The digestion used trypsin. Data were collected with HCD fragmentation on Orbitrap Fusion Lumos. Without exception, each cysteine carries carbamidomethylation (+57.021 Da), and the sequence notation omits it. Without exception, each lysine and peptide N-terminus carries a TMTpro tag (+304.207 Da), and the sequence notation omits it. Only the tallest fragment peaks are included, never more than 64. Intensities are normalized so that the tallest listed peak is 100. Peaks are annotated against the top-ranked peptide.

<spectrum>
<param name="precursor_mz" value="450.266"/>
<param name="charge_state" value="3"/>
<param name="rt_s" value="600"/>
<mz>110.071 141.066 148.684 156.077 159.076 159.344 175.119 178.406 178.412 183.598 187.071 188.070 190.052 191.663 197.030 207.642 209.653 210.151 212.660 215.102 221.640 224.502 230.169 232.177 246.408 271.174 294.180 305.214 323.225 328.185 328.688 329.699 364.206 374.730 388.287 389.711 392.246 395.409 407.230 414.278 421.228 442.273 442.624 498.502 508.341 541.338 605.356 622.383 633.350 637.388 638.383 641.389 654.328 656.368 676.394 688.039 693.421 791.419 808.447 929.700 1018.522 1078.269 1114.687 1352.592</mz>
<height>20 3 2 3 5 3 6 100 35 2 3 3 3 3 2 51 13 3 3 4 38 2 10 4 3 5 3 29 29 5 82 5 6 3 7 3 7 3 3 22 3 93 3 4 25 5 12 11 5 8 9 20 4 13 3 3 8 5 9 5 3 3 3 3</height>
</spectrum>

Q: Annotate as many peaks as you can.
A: 442.273 = b(1) | 328.688 = b(3)^2+ | 221.640 = b(1)^2+ | 305.214 = tag ion | 508.341 = y(2) | 414.278 = a(1) | 110.071 = Imm-H | 656.368 = b(3) | 605.356 = y(3)-NH3 | 622.383 = y(3) | 808.447 = y(5) | 693.421 = y(4) | 364.206 = b(4)^2+ | 791.419 = y(5)-NH3 | 159.076 = int(DA-CO) | 271.174 = b(2)^2+ | 541.338 = b(2) | 215.102 = int(VD) | 187.071 = int(DA) | 421.228 = b(5)^2+ | 676.394 = y(4)-NH3

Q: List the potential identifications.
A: {"HVDANGK": "confident, 98%"}

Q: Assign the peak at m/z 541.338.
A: The peak at m/z 541.338 comes from b(2), that is, the first 2 residues (HV), charge 1+.